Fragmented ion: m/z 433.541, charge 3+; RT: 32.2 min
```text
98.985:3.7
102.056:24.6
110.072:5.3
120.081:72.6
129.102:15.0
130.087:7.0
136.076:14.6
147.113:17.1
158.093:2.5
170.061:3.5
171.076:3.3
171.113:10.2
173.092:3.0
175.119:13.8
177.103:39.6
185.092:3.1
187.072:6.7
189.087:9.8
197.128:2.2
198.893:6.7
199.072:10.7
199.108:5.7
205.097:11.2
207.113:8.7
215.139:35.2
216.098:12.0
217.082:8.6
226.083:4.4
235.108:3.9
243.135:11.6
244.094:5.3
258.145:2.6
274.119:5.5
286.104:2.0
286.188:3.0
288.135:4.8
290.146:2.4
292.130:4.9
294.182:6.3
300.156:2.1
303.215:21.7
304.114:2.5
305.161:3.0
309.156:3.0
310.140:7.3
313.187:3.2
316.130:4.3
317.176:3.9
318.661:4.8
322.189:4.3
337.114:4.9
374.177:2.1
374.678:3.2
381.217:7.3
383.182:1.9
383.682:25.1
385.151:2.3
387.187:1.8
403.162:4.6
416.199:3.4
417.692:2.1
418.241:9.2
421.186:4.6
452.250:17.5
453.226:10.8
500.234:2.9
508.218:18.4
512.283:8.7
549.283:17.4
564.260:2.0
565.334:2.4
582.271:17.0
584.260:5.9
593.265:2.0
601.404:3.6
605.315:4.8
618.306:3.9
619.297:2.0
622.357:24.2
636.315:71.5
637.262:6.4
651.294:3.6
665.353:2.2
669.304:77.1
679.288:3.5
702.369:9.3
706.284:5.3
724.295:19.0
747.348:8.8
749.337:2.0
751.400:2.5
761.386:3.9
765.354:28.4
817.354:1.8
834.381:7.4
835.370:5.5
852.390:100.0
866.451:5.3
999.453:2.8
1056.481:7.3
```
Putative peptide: LEGFSESMDRK (confidence 99%)
Theoretical neutral mass: 1297.5973 Da | Cleavages seen: 10 of 10
Fragment ions: 102.06 E immonium; 120.08 F immonium; 129.10 y1-H2O; 130.09 y1-NH3; 147.11 y1; 177.10 GF-CO internal; 187.07 EG internal; 189.09 SE-CO internal; 199.07 SE-H2O internal; 205.10 GF internal; 207.11 FS-CO internal; 215.14 a2; 217.08 SE internal; 235.11 FS internal; 243.14 b2; 274.12 GFS-H2O internal; 286.10 SES-H2O internal; 286.19 y2-NH3; 292.13 GFS internal; 300.16 b3; 303.22 y2; 304.11 SES internal; 318.66 y5^2+; 374.18 y6-H2O^2+; 383.18 y6^2+; 417.69 y7-H2O^2+; 418.24 y3; 500.23 y8^2+; 549.28 y4; 584.26 y10-H2O^2+; 593.27 y10^2+; 618.31 y5-H2O; 636.32 y5; 747.35 y6-H2O; 765.35 y6; 834.38 y7-H2O; 835.37 y7-NH3; 852.39 y7; 999.45 y8; 1056.48 y9
Probable second peptide in the scan: NEGIASFK, charge 2, m/z 433.23; its peaks: 244.09 b2; 294.18 y2; 381.22 y3; 452.25 y4; 565.33 y5; 622.36 y6; 751.40 y7

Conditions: Sample details: organism: Treponema phagedenis; material: cell pellet. Digestion protease: trypsin. Spectra from Q Exactive.